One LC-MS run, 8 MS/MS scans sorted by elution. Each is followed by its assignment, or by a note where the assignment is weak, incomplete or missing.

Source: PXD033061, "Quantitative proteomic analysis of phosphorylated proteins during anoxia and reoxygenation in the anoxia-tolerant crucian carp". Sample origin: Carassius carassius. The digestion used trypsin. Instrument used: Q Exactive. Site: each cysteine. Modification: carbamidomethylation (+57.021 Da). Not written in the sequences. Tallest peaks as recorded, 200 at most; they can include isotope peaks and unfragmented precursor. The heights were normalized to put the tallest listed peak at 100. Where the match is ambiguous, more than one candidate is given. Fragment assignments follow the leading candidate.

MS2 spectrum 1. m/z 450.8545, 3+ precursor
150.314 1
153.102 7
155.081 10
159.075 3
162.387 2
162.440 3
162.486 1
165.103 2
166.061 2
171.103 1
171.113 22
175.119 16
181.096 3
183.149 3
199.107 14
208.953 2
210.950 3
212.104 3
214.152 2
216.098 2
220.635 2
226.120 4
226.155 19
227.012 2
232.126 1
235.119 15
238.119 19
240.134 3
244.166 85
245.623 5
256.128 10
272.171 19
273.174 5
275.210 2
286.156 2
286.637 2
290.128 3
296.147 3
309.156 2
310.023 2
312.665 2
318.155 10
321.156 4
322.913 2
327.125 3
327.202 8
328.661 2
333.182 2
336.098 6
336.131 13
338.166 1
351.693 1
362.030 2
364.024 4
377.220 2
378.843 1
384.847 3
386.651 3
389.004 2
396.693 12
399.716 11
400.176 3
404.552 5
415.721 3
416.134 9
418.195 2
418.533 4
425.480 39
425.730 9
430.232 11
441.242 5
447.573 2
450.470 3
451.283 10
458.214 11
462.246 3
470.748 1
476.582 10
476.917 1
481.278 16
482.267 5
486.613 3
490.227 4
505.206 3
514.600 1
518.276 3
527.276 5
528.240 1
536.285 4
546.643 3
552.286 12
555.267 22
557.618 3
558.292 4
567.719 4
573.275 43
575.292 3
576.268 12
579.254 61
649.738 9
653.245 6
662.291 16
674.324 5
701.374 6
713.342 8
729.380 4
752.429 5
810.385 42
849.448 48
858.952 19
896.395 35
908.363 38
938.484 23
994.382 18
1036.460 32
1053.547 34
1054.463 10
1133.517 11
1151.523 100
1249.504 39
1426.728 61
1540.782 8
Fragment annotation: 155.08 (PG internal); 159.08 (GT internal); 171.11 (a(2)); 181.10 (b(2)-H2O); 199.11 (b(2)); 226.16 (y(2)-H2O); 235.12 (PH internal); 238.12 (b(3)-H2O); 244.17 (y(2)); 256.13 (b(3)); 290.13 (y(5)^2+); 296.15 (b(6)^2+); 327.20 (y(3)-H3PO4); 336.10 (T[Phospho]PG internal); 386.65 (b(7)^2+); 400.18 (y(7)-H3PO4^2+); 416.13 (PHT[Phospho] internal); 418.20 (p-H3PO4^3+); 481.28 (y(5)-H3PO4); 505.21 (b(10)-H3PO4^2+); 567.72 (y(10)-H2O^2+); 573.28 (b(6)-H2O); 576.27 (y(11)-H3PO4^2+); 579.25 (y(5)); 662.29 (y(6)-H3PO4); 674.32 (b(7)-H3PO4); 896.40 (y(8)-H3PO4); 908.36 (b(9)-H2O); 994.38 (y(8)); 1054.46 (y(10)-H3PO4); 1151.52 (y(11)-H3PO4); 1249.50 (y(11))
Candidates:
1. TPGTPHT[Phospho]PGT[Phospho]PK	firm, 98%

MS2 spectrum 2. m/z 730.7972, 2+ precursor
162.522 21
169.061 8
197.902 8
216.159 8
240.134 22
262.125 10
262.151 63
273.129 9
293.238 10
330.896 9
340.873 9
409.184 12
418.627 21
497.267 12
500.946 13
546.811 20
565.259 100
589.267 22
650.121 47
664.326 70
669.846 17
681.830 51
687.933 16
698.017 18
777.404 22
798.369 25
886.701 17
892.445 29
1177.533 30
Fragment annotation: 169.06 (b(2)-NH3); 262.15 (y(2)); 565.26 (y(5)); 589.27 (y(11)-H3PO4^2+); 664.33 (y(6)); 777.40 (y(7)); 798.37 (b(8)-H3PO4); 892.45 (y(8)); 1177.53 (y(11)-H3PO4)
Candidates:
1. ANS[Phospho]DTDLVTSDSR	fair, 70%
2. ANSDT[Phospho]DLVTSDSR	speculative, 30%

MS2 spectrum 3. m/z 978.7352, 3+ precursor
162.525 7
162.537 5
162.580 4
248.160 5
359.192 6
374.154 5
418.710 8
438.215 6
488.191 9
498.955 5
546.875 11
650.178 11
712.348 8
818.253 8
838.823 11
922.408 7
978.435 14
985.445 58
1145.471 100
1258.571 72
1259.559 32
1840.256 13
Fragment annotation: 248.16 (y(2)); 359.19 (y(3)-H2O); 488.19 (b(4)); 712.35 (y(6)); 838.82 (b(15)^2+); 985.45 (y(9)); 1145.47 (y(10)); 1258.57 (y(11))
Candidates:
1. DKDEDGGEEDVNCNVICGSEYTAETK	tentative, 60%

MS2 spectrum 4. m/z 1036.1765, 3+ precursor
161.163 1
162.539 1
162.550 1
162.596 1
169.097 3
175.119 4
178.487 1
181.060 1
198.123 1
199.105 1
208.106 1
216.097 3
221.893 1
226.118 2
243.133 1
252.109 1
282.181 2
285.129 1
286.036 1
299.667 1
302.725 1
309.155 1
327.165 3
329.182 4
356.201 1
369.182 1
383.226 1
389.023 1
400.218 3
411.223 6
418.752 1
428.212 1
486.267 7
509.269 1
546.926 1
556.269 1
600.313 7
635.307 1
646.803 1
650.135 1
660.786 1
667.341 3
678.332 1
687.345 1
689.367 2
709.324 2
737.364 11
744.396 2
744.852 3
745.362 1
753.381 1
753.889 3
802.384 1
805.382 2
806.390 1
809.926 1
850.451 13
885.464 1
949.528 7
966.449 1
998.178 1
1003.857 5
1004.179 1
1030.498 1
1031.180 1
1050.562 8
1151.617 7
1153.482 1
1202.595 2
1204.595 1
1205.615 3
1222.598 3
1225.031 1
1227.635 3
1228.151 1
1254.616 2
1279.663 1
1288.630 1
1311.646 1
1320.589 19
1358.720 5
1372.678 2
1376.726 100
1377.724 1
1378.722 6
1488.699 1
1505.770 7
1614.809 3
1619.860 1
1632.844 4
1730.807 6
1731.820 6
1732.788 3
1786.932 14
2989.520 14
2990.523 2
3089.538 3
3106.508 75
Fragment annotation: 169.10 (PA internal); 175.12 (y(1)); 198.12 (PQ-CO internal); 216.10 (b(2)); 226.12 (PQ internal); 243.13 (LE internal); 252.11 (HN internal); 282.18 (PAL internal); 309.16 (PQT-H2O internal); 327.17 (PQT internal); 329.18 (b(3)); 369.18 (y(6)^2+); 400.22 (b(4)); 411.22 (PALE internal); 428.21 (PQTT internal); 486.27 (y(4)); 556.27 (b(6)-H3PO4); 600.31 (y(5)); 660.79 (b(13)^2+); 709.32 (b(14)^2+); 737.36 (y(6)); 744.40 (y(13)-H2O^2+); 744.85 (b(15)^2+); 753.38 (y(13)^2+); 809.93 (y(14)^2+); 850.45 (y(7)); 885.46 (y(16)-NH3^2+); 949.53 (y(8)); 1030.50 (p-NH3^3+); 1050.56 (y(9)); 1151.62 (y(10)); 1222.60 (b(13)-H3PO4); 1279.66 (y(11)); 1320.59 (b(13)); 1358.72 (y(12)-H2O); 1376.73 (y(12)); 1377.72 (y(12) 13C); 1488.70 (b(15)); 1505.77 (y(13)); 1632.84 (b(17)-H3PO4); 1730.81 (b(17)); 1731.82 (b(17) 13C); 1786.93 (y(16)); 3106.51 (p)
Candidates:
1. TNLASS[Phospho]PKDTGPAPALEPQTTVIHNPVDR	fair, 65%
2. TNLAS[Phospho]SPKDTGPAPALEPQTTVIHNPVDR	speculative, 20%
3. TNLASSPKDT[Phospho]GPAPALEPQTTVIHNPVDR	speculative, 10%

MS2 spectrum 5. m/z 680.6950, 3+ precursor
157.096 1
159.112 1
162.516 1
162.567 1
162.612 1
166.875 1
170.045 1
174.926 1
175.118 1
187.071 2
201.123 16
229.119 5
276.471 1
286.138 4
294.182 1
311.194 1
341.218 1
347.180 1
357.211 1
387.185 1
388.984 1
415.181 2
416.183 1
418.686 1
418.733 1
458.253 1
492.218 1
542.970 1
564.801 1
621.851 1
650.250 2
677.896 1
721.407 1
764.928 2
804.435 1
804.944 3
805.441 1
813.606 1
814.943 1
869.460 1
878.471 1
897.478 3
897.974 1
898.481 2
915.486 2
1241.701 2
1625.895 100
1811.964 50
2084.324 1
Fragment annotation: 175.12 (y(1)); 187.07 (GE internal); 201.12 (a(2)); 229.12 (b(2)); 286.14 (b(3)); 341.22 (IIN internal); 387.19 (a(4)); 415.18 (b(4)); 416.18 (b(4) 13C); 458.25 (y(8)^2+); 564.80 (y(10)^2+); 677.90 (y(12)^2+); 721.41 (y(13)^2+); 764.93 (y(14)^2+); 804.44 (y(15)-H2O^2+); 804.94 (y(15)-NH3^2+); 805.44 (y(15)-NH3^2+ 13C); 869.46 (y(16)-NH3^2+); 897.48 (y(8)-H2O); 898.48 (y(8)-H2O 13C); 915.49 (y(8)); 1241.70 (y(11)); 1625.90 (y(15)); 1811.96 (y(17))
Candidates:
1. DIGEPSSIINVPGESTLRR	good, 90%

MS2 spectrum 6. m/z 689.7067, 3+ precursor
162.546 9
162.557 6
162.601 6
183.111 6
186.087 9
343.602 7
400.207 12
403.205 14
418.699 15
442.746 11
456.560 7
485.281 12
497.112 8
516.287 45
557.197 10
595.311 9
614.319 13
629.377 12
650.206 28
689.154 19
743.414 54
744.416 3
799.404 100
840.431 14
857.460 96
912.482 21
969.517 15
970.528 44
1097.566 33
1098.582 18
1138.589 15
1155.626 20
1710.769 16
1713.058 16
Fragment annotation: 186.09 (QG internal); 400.21 (b(7)^2+); 403.21 (y(3)); 485.28 (b(4)); 516.29 (y(4)); 614.32 (b(5)); 629.38 (y(5)); 743.41 (y(6)); 744.42 (y(6) 13C); 799.40 (b(7)); 840.43 (y(7)-NH3); 857.46 (y(7)); 912.48 (b(8)); 969.52 (b(9)); 970.53 (y(8)); 1097.57 (b(10)); 1138.59 (y(10)-NH3); 1155.63 (y(10))
Candidates:
1. RQTVEQGLGQLNNLLNNR	firm, 99%

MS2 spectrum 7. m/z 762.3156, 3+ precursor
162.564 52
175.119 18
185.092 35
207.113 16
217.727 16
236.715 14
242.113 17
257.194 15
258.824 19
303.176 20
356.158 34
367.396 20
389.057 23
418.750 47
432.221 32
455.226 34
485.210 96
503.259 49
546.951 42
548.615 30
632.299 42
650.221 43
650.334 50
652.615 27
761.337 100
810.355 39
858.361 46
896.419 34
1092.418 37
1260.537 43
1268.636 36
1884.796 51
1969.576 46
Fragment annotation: 175.12 (y(1)); 185.09 (b(2)); 242.11 (b(3)); 303.18 (y(2)); 356.16 (b(4)); 432.22 (y(3)); 455.23 (b(5)); 503.26 (y(4)); 632.30 (y(5)); 1260.54 (y(11)-H3PO4); 1884.80 (b(18)-H3PO4)
Candidates:
1. [Acetyl]-AAGNVNPFNVSDS[Phospho]EEEAEQR	tentative, 55%
2. [Acetyl]-AAGNVNPFNVS[Phospho]DSEEEAEQR	tentative, 45%

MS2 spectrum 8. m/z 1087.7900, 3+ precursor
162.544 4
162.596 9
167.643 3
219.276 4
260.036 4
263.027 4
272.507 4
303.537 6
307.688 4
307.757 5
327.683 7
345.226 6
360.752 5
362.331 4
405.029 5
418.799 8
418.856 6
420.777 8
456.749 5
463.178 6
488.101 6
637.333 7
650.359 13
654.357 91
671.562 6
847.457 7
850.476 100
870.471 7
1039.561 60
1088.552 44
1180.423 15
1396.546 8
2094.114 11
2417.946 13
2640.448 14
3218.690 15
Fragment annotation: 327.68 (y(6)^2+); 345.23 (y(3)); 463.18 (b(4)-H3PO4); 637.33 (y(6)-NH3); 654.36 (y(6)); 850.48 (y(8)); 1396.55 (b(12)-H3PO4)
Candidates:
1. SYET[Phospho]PPPS[Phospho]PCAFMDPAFNNQPVPPDAVR	speculative, 30%
2. S[Phospho]YETPPPS[Phospho]PCAFMDPAFNNQPVPPDAVR	speculative, 25%